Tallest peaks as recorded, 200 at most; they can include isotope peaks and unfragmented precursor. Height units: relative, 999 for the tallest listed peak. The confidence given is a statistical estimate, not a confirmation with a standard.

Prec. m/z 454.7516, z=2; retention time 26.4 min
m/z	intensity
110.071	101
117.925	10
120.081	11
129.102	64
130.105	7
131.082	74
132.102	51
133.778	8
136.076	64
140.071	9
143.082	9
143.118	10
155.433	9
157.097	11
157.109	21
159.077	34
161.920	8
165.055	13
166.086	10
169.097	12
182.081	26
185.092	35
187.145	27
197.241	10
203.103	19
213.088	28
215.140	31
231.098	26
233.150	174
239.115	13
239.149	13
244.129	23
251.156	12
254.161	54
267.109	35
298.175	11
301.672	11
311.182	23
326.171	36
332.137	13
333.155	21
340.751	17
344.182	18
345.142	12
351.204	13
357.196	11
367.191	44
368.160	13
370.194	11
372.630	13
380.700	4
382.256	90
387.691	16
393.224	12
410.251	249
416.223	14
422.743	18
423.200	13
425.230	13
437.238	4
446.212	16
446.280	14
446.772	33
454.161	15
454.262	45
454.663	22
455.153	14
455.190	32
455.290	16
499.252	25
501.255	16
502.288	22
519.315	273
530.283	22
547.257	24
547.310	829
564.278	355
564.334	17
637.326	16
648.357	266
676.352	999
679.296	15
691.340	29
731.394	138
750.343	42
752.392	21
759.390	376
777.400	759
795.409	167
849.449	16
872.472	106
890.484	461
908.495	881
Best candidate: RPGVHETL
Estimated confidence: near certain
Mods: none
Theoretical neutral mass: 907.4876 Da
Mass error: +1.2 ppm
Matched intensity: 70%
Bonds covered: 7 of 7
Organism: Homo sapiens
Identified fragments: 132.102 y1, 233.150 y2, 499.252 y4, 752.392 y7, 254.161 b2, 311.182 b3, 410.251 b4, 547.310 b5, 676.352 b6, 777.400 b7, 215.140 y2-H2O, 344.182 y3-H2O, 637.326 y6-H2O, 393.224 b4-NH3, 530.283 b5-NH3, 759.390 b7-H2O, 382.256 a4, 519.315 a5, 648.357 a6, 908.495 precursor, 129.102 int(GV-CO), 157.097 int(GV), 203.103 int(ET-CO), 213.088 int(ET-H2O), 231.098 int(ET), 239.115 int(HE-CO), 267.109 int(HE), 423.200 int(GVHE), 110.071 imm. H, 130.105 int(GV-CO) M+1

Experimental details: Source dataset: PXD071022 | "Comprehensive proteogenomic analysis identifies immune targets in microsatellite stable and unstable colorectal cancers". Taxon: Homo sapiens. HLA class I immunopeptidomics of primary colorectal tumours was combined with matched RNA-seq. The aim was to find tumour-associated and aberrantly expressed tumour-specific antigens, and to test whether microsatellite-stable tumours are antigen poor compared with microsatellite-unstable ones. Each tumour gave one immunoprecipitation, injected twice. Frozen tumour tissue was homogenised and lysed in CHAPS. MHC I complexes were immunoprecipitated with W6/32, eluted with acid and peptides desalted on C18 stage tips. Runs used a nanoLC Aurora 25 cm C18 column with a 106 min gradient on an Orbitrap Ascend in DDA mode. Sample conditions: material: primary tumor tissue (colon); clinical group: colorectal adenocarcinoma; extract: HLA class I peptides (W6/32 immunoprecipitation). No protease step here; the peptides were measured undigested. The instrument was Orbitrap Ascend.